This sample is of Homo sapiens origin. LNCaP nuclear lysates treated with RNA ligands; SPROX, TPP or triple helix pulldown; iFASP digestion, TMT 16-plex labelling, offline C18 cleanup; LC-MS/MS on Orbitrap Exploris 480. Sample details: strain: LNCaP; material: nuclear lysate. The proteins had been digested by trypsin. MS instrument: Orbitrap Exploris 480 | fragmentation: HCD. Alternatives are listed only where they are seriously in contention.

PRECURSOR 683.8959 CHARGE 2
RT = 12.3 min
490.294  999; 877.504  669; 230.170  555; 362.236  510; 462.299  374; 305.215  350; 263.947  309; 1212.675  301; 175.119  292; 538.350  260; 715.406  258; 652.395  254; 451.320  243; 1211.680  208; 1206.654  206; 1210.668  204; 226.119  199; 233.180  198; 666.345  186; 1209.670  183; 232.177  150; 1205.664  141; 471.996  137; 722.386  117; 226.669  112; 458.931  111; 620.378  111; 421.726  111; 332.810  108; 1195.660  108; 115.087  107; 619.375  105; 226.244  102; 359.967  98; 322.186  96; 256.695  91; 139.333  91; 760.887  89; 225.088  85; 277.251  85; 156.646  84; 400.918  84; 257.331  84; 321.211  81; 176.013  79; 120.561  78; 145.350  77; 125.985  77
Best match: (tmtpro)-GQPQNSK(tmtpro)
Probability: 95%
PTMs: a TMTpro tag on the N-terminus and a TMTpro tag on K7
Precursor error: -6.5 ppm
Share of listed intensity explained: 41%
Species: Homo sapiens
Neutral mass: 1365.777 Da
Residues the ladder does not order: P3-Q4
Fragment matches:
490.294  999 = b2; 877.504  669 = y5; 230.170  555 = ?; 362.236  510 = b1; 462.299  374 = a2; 305.215  350 = cleaved tag; 263.947  309 = ?; 1212.675  301 = ?; 175.119  292 = ?; 538.350  260 = y2; 715.406  258 = b4; 652.395  254 = y3; 451.320  243 = y1; 1211.680  208 = ?; 1206.654  206 = ?; 1210.668  204 = ?; 226.119  199 = ?; 233.180  198 = ?; 666.345  186 = ?; 1209.670  183 = ?; 232.177  150 = ?; 1205.664  141 = ?; 471.996  137 = ?; 722.386  117 = ?; 226.669  112 = ?; 458.931  111 = ?; 620.378  111 = ?; 421.726  111 = ?; 332.810  108 = ?; 1195.660  108 = ?; 115.087  107 = ?; 619.375  105 = ?; 226.244  102 = ?; 359.967  98 = ?; 322.186  96 = ?; 256.695  91 = ?; 139.333  91 = ?; 760.887  89 = ?; 225.088  85 = ?; 277.251  85 = ?; 156.646  84 = ?; 400.918  84 = ?; 257.331  84 = ?; 321.211  81 = ?; 176.013  79 = ?; 120.561  78 = ?; 145.350  77 = ?; 125.985  77 = ?